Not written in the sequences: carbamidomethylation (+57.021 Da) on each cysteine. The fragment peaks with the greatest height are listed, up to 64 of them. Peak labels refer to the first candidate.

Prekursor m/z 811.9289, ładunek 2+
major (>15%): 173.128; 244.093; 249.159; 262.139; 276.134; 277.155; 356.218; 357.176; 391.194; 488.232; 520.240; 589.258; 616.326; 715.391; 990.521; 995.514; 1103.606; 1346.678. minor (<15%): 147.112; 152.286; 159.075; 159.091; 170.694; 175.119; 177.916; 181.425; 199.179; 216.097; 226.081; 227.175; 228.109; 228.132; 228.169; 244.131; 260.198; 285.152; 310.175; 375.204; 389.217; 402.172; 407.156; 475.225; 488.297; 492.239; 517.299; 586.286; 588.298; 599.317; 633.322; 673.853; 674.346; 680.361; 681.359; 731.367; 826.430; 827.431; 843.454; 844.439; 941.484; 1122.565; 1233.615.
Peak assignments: 147.112 is y(1) | 262.139 is y(2) | 488.232 is y(4) | 616.326 is y(5) | 715.391 is y(6) | 843.454 is y(7) | 990.521 is y(8) | 1103.606 is y(9) | 1346.678 is y(11) | 673.853 is y(11)^2+ | 277.155 is b(2) | 391.194 is b(3) | 520.240 is b(4) | 633.322 is b(5) | 681.359 is b(11)^2+ | 244.131 is y(2)-H2O | 826.430 is y(7)-NH3 | 249.159 is a(2) | 216.097 is int(NE-CO) | 226.081 is int(NE-H2O) | 228.132 is int(QV) | 228.169 is int(VK) | 244.093 is int(NE) | 276.134 is int(FQ) | 357.176 is int(NEI) | 375.204 is int(FQV) | 389.217 is int(IFQ) | 407.156 is int(YNE)
Matches:
* LYNEIFQVKPEDK (almost certain, 99%)
PTMs: none
Theoretical neutral mass: 1621.8352 Da
Precursor error: +5.0 ppm
Order not fixed by the main ion series: L1-Y2, P10-E11

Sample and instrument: Experimental condition: organism: Bdellovibrio bacteriovorus; material: cells; extract: whole cell extract; method: Q Exactive, HCD, 120 min gradient. The peptides come from proteins digested with trypsin. Fragmentation type: HCD.